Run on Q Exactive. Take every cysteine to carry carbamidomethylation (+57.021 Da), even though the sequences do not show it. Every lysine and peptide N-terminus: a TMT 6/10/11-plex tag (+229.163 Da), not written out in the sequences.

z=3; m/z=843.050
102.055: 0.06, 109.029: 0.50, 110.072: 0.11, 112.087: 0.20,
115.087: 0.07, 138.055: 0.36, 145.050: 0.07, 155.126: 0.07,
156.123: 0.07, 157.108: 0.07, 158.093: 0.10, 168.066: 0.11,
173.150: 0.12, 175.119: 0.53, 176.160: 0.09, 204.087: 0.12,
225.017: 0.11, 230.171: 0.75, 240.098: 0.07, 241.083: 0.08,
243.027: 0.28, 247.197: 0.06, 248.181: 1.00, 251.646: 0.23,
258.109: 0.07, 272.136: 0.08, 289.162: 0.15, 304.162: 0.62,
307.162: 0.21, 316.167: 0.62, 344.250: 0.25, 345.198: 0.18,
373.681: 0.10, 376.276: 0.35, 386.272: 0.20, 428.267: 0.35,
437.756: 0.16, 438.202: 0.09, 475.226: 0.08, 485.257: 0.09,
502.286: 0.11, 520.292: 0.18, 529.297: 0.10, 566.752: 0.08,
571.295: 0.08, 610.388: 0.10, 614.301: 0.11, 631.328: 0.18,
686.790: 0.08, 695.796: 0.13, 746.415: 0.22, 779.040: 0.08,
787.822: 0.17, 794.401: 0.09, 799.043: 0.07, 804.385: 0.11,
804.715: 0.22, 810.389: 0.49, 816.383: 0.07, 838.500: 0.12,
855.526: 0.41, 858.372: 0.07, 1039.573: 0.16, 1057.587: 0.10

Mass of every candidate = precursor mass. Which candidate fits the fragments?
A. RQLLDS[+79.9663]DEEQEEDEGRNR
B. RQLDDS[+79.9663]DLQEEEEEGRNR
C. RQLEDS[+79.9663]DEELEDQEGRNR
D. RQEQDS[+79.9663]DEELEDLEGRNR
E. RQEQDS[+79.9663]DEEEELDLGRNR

A.

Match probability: 0.99
Fragment assignments:
230.171  cleaved tag
316.167  y5²⁺
175.119  y1
810.389  precursor-H3PO4³⁺
855.526  b5
428.267  b5²⁺
251.646  y4²⁺
307.162  y5-H2O²⁺
386.272  b1
112.087  imm. R-NH3
631.328  y5
520.292  b7-H3PO4²⁺
787.822  y13-H3PO4²⁺
1039.573  b7-H3PO4
289.162  y2
695.796  y11²⁺
838.500  b5-NH3
614.301  y5-NH3
502.286  y4
610.388  b3-NH3
373.681  y6²⁺
158.093  y1-NH3
438.202  y7²⁺
485.257  y4-NH3
686.790  y11-H2O²⁺
272.136  y2-NH3
566.752  y9²⁺
858.372  y7-NH3
157.108  y1-H2O
240.098  internal EQ-H2O
258.109  internal EQ
102.055  imm. E